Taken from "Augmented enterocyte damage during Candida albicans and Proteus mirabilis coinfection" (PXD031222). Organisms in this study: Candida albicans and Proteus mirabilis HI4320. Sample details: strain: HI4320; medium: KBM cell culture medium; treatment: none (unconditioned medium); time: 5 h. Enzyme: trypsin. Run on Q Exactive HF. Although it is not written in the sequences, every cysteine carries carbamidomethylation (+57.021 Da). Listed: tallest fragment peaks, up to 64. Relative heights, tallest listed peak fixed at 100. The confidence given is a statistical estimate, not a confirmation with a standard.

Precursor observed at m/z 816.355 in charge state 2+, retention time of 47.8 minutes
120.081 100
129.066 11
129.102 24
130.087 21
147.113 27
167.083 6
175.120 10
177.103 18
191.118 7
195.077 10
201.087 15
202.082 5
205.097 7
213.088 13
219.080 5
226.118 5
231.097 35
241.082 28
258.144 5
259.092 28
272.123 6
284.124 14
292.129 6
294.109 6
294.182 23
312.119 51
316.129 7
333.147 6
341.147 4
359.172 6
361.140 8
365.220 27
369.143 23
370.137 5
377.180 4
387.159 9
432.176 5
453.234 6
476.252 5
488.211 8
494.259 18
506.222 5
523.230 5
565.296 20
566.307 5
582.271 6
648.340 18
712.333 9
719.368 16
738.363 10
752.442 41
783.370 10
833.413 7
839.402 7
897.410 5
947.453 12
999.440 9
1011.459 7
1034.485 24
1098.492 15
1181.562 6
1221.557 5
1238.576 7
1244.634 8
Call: EEAGFSNNAM[+15.9949]AEAFK, near certain
PTMs: oxidation on M10; Bonds covered: 11 of 14; Protein: 30S ribosomal protein S1 (rpsA, B4ET27); Protein positions: 538-552
Assignments: imm F (120.081), b3-H2O (312.119), a2 (231.097), b2 (259.092), b2-H2O (241.082), y1 (147.113), y3 (365.220), y10-CH4SO (1034.485), y1-H2O (129.102), b4-H2O (369.143), y2 (294.182), y1-NH3 (130.087), y5 (565.296), y6-CH4SO (648.340), GF-CO internal (177.103), y4 (494.259), y7-CH4SO (719.368), y10 (1098.492), EA internal (201.087), y9-CH4SO (947.453), AG internal (129.066), y7 (783.370), y6 (712.333), GF internal (205.097), y12-CH4SO (1238.576), y8-CH4SO (833.413), y9 (1011.459), AEA internal (272.123), GFS internal (292.129), y11-CH4SO (1181.562), SN internal (202.082), y4-H2O (476.252), AM[+15.9949] internal (219.080), y9 2+ (506.222), y8 (897.410)